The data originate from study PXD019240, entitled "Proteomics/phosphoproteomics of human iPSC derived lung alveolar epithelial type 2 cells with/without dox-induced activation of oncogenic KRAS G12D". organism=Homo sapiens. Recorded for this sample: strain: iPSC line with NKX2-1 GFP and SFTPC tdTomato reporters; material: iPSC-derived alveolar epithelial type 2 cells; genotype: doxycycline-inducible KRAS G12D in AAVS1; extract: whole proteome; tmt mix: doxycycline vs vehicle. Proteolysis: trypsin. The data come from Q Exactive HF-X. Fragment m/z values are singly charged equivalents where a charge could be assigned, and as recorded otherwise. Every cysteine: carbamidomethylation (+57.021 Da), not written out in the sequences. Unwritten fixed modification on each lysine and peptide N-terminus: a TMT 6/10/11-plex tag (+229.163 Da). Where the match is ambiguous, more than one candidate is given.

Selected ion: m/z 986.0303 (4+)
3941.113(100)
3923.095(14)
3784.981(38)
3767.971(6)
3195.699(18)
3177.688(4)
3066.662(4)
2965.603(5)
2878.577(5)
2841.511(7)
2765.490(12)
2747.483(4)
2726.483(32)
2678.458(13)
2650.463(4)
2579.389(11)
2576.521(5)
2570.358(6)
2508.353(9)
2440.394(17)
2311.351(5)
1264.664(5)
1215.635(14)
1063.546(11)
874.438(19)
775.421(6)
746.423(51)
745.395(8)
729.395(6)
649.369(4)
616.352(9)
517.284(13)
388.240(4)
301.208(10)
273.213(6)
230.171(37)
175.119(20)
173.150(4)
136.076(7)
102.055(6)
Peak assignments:
- 175.119: y1+ +R
- 649.369: y5+
- 746.423: y6+ +P
- 1063.546: y9+ +STE
- 2311.351: y16+
- 2440.394: y17+ +E
- 2726.483: y20+ +GND
- 2841.511: y21+ +D
- 301.208: b1+ +A
- 388.240: b2+ +S
- 517.284: b3+ +E
- 616.352: b4+ +V
- 745.395: b5+ +E
- 874.438: b6+ +E
- 1215.635: b9+ +ILD
- 2508.353: b16+
- 2579.389: b17+ +A
- 2678.458: b18+ +V
- 2765.490: b19+ +S
- 2878.577: b20+ +I
- 2965.603: b21+ +S
- 3066.662: b22+ +T
- 3195.699: b23+ +E
- 729.395: y6-NH3+
- 2747.483: b19-H2O+
- 3177.688: b23-H2O+
- 273.213: a1+
- 2650.463: a18+
- 3941.113: p+
- 102.055: immonium E
- 136.076: immonium Y
- 230.171: tag ion
Call: ASEVEEILDGNDEKYKAVSISTEPPTYLR (confidence 99%)
Modifications: only the fixed ones | Elemental formula: C166[13C]12H285N38[15N]3O58 | Bonds covered: 20 of 28 | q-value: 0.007 | Protein: SWI/SNF-related matrix-associated actin-dependent regulator of chromatin subfamily B member 1 (SMARCB1, Q12824) | Position in protein: 93-121 | Organism: Homo sapiens | Precursor neutral mass: 3940.092 Da